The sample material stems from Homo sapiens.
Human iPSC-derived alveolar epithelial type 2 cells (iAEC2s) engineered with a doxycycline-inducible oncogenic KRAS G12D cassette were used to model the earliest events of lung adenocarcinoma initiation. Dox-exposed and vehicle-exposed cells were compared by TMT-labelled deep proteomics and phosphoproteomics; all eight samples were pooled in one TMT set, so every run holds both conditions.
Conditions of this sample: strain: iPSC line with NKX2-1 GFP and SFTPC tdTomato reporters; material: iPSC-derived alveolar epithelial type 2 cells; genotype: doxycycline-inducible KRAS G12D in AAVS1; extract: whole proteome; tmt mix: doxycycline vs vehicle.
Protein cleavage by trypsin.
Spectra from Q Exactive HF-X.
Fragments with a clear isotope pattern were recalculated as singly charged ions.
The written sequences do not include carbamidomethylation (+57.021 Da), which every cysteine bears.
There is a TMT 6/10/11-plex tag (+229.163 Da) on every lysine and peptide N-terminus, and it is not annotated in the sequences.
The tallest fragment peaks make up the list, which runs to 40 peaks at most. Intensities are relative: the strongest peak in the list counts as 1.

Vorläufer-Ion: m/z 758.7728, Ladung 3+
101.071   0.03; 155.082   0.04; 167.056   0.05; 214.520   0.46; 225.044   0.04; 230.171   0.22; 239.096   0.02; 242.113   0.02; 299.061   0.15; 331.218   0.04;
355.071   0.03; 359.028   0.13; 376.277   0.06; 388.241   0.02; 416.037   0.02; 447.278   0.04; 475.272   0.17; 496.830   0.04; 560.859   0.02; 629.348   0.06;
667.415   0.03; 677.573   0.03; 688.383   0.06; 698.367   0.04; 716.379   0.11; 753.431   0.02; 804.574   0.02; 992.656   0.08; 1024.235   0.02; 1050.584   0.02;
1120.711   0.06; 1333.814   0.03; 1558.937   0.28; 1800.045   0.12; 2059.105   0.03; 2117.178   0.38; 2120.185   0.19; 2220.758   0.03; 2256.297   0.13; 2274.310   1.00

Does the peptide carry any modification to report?
No, none.

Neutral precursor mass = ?
With 1.00728 as the proton mass, (m/z − 1.00728) × 3 = 2273.297 Da.

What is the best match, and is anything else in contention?
TGSPGSPGAGGVQSTAKK 99%

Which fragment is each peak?
y1 +K 376.277
y3 +AK 804.574
y5 +ST 992.656
y5(2+) 496.830
y6 +Q 1120.711
y6(2+) 560.859
y9 +GGV 1333.814
y9(2+) 667.415
y12 +PGA 1558.937
y15 +PGS 1800.045
b1 +T 331.218
b2 +G 388.241
b3 +S 475.272
b5 +PG 629.348
b6 +S 716.379
b6-H2O 698.367
a3 447.278
a6 688.383
p 2274.310
internal GSP 242.113
Imm-Q 101.071
intact tag 230.171